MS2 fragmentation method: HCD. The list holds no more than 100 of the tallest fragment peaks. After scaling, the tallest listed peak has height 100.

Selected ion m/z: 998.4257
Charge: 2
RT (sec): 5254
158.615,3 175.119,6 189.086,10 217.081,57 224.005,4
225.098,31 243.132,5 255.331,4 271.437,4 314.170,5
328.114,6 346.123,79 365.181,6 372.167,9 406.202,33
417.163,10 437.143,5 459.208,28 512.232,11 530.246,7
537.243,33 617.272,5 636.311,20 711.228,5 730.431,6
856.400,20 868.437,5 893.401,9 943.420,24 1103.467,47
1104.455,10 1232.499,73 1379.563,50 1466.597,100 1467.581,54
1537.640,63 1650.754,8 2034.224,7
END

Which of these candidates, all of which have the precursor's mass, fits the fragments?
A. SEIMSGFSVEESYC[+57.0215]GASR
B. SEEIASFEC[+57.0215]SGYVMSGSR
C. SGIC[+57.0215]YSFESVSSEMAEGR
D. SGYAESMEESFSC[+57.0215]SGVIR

B fits best. Match counts for b and y ions: 2 for A, 17 for B, 1 for C and 1 for D.

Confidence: almost certain
Explained peaks: 175.119 y1+, 189.086 a2+, 217.081 b2+, 243.132 internal-EI, 314.170 internal-EIA, 328.114 b3-H2O+, 346.123 b3+, 406.202 y4+, 459.208 b4+, 512.232 b5-H2O+, 530.246 b5+, 537.243 y5+, 617.272 b6+, 636.311 y6+, 856.400 y8+, 893.401 b8+, 943.420 y9+, 1103.467 y10+, 1232.499 y11+, 1379.563 y12+, 1466.597 y13+, 1537.640 y14+